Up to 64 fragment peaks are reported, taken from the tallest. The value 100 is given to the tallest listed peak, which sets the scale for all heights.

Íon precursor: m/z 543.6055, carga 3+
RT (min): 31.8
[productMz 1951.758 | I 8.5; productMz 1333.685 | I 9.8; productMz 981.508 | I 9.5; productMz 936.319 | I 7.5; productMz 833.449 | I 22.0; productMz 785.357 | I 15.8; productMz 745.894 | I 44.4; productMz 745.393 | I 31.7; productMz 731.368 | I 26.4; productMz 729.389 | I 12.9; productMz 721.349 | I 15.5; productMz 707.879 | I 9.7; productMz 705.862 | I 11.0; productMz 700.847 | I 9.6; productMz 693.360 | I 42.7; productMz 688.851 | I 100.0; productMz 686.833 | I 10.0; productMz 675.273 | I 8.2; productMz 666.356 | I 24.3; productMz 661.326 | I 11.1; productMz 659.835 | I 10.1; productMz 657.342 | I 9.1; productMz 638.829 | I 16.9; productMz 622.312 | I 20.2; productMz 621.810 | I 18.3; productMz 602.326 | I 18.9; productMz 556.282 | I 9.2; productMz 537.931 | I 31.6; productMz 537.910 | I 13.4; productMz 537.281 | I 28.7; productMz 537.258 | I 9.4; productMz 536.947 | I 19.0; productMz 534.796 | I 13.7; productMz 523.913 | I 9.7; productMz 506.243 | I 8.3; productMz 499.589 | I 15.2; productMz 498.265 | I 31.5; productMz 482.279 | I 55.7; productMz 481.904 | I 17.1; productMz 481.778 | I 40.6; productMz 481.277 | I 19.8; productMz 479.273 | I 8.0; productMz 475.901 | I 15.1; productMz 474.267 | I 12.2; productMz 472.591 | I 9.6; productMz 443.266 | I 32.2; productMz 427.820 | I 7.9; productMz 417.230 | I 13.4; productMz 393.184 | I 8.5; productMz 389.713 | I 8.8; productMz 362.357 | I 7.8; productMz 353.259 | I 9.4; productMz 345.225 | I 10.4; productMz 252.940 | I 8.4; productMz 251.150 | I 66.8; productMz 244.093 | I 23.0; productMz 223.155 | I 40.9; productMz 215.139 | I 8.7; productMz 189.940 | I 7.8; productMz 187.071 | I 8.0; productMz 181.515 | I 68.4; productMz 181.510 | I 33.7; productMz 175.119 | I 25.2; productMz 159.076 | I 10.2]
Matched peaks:
ion	m/z
y1	175.12
y3	345.23
y4	474.27
y5	602.33
y6	731.37
y8	981.51
y11(2+)	693.36
b2	244.09
b6	785.36
b6(2+)	393.18
prec-NH3(3+)	537.93
Proposed sequence: DQFKEHLEQEAVR
Estimated probability: 99%
Chemical formula: C70H109N21O24; Mass error: -0.5 ppm; Cleavages seen: 8 of 12; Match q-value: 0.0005; Protein match: Protein pelota homolog (CHLRE_09g388615v5, A0A2K3DDX8); Protein positions: 199-211; Organism: Chlamydomonas reinhardtii; Order taken from the database: D1-Q2, F3-E5, A11-V12

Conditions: The biological source of the sample is Chlamydomonas reinhardtii. Sample details: strain: CC-4422 (dhc1b-3, mt+); genotype: dhc1b-3 temperature-sensitive dynein-2 heavy chain mutant; material: cilia; treatment: 34 °C for 10 hours, in situ DSSO cross-linking; medium: Tris-acetate-phosphate (TAP); extract: DSSO cross-linked peptides, size exclusion chromatography fraction; fraction: SEC B12. The digest was prepared with trypsin. The spectra were recorded on Orbitrap Eclipse.